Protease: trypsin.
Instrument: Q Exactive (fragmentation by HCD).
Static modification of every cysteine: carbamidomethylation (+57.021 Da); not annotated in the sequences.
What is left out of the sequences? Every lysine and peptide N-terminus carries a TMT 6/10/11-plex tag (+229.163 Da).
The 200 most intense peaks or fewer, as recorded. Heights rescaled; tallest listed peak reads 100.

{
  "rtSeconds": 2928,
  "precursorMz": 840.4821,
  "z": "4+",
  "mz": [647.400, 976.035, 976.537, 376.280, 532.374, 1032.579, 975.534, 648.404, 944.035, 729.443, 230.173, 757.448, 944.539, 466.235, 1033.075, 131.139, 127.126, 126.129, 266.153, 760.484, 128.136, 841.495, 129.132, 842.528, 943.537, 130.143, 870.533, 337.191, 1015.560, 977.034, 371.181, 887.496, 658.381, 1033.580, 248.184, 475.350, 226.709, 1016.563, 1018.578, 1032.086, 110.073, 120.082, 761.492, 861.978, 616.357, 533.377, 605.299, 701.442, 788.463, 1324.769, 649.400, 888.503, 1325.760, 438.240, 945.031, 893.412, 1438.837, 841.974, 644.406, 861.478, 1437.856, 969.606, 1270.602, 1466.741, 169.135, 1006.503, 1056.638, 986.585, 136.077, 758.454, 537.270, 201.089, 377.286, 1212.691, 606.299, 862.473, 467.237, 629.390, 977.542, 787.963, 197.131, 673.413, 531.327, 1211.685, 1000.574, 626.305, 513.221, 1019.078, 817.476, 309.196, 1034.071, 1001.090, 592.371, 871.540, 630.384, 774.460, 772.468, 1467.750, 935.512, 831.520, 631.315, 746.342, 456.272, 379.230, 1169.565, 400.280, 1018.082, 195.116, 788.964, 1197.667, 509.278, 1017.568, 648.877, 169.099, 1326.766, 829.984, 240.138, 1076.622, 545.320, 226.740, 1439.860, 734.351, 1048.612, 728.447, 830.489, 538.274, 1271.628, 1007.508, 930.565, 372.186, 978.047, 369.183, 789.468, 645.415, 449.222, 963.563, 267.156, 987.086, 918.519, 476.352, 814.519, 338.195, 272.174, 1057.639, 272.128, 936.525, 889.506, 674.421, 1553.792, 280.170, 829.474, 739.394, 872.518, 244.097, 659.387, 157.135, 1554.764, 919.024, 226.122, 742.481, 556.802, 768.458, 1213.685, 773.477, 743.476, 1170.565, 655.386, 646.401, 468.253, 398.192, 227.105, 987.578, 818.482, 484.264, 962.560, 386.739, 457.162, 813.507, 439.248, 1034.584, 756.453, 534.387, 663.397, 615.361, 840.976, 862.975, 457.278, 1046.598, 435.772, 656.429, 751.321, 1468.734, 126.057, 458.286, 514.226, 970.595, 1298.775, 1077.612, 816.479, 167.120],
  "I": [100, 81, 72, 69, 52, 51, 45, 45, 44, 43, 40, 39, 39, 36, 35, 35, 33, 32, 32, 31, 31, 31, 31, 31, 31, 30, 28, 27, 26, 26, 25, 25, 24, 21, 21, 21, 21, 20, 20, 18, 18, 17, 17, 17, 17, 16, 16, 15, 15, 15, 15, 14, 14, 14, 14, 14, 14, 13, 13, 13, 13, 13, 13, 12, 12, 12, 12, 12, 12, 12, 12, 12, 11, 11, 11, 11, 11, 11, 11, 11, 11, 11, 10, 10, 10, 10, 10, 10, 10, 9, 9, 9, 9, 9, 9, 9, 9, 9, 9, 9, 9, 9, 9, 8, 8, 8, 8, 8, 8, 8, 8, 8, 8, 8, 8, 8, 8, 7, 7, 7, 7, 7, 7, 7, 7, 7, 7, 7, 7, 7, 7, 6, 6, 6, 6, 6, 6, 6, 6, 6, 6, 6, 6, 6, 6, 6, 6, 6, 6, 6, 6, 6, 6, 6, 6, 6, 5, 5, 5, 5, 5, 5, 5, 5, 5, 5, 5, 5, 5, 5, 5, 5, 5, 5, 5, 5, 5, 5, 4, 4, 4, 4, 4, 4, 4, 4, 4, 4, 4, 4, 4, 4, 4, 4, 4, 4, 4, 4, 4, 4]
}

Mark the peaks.
immonium H	110.073
reporter	126.129
reporter	127.126
reporter	128.136
reporter	129.132
reporter	130.143
reporter	131.139
intact tag	230.173
int(PAA)	240.138
int(GAD)	244.097
int(PPA)	266.153
int(PPA) M+1	267.156
int(AAE)	272.128
int(PPAA)	337.191
int(PPAA) M+1	338.195
int(PAAE)	369.183
y1	376.280
y1 M+1	377.286
int(LHM[Oxidation])	398.192
b2	400.280
int(PPAAE)	466.235
int(PPAAE) M+1	467.237
y2	475.350
y2 M+1	476.352
int(HM[Oxidation]LD)	513.221
int(HM[Oxidation]LD) M+1	514.226
b3	531.327
y3	532.374
y3 M+1	533.377
y3 M+2	534.387
int(PPAAEA)	537.270
int(PPAAEA) M+1	538.274
y4-H2O	629.390
y4-NH3	630.384
b4	644.406
b4 M+1	645.415
y4	647.400
y4 M+1	648.404
y11^2	648.877
y4 M+2	649.400
b5	701.442
y5	760.484
y5 M+1	761.492
b6	772.468
b6 M+1	773.477
b13^2	787.963
b13^2 M+1	788.463
b13^2 M+2	788.964
b13^2 M+3	789.468
y6	831.520
b14^2	861.478
b14^2 M+1	861.978
b14^2 M+2	862.473
b14^2 M+3	862.975
b7	887.496
b7 M+1	888.503
b7 M+2	889.506
y25^3	943.537
b16^2	975.534
b16^2 M+1	976.035
b16^2 M+2	976.537
b16^2 M+3	977.034
b8	1015.560
b8 M+1	1016.563
b8 M+2	1017.568
y17^2	1018.082
y17^2 M+1	1018.578
y17^2 M+2	1019.078
b17^2	1032.086
b10	1211.685
b10 M+1	1212.691
b10 M+2	1213.685
b11	1324.769
b11 M+1	1325.760
b11 M+2	1326.766
b12	1437.856
b12 M+1	1438.837
b12 M+2	1439.860

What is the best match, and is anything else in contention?
GIMLGADQPVILHM[Oxidation]LDIPPAAEALN[Deamidated]GVK
How sure: very high, 99%

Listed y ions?
y1, y2, y3, y4, y5, y6, y11, y17 and y25.

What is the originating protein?
Malate dehydrogenase 1, cytoplasmic (MDH1, P93819), residues 28 to 55 (other genes whose proteins hold it: 2).

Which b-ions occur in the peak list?
b2, b3, b4, b5, b6, b7, b8, b10, b11, b12, b13, b14, b16 and b17.

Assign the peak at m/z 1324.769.
The peak at m/z 1324.769 comes from b11, that is, the first 11 residues (GIMLGADQPVI), charge 1+.